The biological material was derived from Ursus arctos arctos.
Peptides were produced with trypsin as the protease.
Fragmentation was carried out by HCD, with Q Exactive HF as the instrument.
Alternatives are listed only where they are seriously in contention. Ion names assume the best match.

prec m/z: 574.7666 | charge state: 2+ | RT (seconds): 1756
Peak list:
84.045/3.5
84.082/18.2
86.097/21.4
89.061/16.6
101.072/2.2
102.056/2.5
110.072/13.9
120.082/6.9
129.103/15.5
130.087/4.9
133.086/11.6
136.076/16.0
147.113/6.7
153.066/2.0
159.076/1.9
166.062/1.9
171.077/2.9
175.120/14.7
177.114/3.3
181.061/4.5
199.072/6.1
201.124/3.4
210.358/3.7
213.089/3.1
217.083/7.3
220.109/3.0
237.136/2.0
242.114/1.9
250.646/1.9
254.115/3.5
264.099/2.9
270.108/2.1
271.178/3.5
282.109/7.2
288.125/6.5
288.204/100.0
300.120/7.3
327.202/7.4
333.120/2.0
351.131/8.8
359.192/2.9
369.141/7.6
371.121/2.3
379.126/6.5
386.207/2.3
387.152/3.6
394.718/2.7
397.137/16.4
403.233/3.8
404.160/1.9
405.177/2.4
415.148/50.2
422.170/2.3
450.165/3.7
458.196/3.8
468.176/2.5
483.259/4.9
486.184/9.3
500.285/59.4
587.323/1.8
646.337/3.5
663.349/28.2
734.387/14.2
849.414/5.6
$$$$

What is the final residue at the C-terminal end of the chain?
That is arginine (R).

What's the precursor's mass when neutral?
Neutral mass: 1147.519 Da; formula: (m/z − 1.00728) × 2.

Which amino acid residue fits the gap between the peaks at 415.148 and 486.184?
gap=71.036; residue=alanine (A); residue mass=71.037

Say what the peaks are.
a1 at 84.045; imm(L/I) at 86.097; imm(Q) at 101.072; imm(Y) at 136.076; a2 at 171.077; y1 at 175.120; b2-H2O at 181.061; b2 at 199.072; int PD at 213.089; int TD at 217.083; y2-NH3 at 271.178; b3-H2O at 282.109; y2 at 288.204; b3 at 300.120; y3-NH3 at 386.207; a4 at 387.152; b4-H2O at 397.137; y3 at 403.233; b4 at 415.148; b5-H2O at 468.176; y4-NH3 at 483.259; b5 at 486.184; y4 at 500.285; y5 at 663.349; y6 at 734.387; y7 at 849.414

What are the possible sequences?
1) [-17.0265]-QSTDAYPDLR (confidence 0.99)

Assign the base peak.
m/z 288.204: y2, the last 2 residues (LR), charge 1+.

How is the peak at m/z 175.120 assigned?
The ion y1 gives the peak at m/z 175.120; it corresponds to the last residue (R), charge 1+.